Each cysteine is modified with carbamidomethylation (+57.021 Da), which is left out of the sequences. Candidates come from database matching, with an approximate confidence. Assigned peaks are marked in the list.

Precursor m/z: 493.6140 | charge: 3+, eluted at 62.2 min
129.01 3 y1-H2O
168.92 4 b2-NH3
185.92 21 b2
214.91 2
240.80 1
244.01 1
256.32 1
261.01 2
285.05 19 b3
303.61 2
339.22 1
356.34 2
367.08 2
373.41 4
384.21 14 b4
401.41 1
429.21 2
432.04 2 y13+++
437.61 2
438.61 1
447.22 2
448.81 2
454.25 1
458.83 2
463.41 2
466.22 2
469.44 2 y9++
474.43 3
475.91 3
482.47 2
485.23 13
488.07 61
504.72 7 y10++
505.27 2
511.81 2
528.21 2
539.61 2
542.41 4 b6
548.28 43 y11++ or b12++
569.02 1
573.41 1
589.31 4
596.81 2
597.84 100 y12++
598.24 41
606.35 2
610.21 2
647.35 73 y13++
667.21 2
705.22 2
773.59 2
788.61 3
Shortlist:
1. GQVVSAPGSITPHTK 99%
Error: +21.1 ppm; Share of listed intensity explained: 61%; Observed mass: 1477.820 Da

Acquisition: Sample source (organism): Desulfosarcina variabilis str. Montpellier. Recorded for this sample: strain: 3be13; material: cell pellet. Cleaved with trypsin. Tandem mass spectra were obtained on Bruker Daltonics amaZon series. Fragment masses are of low resolution, good to about 0.5 m/z.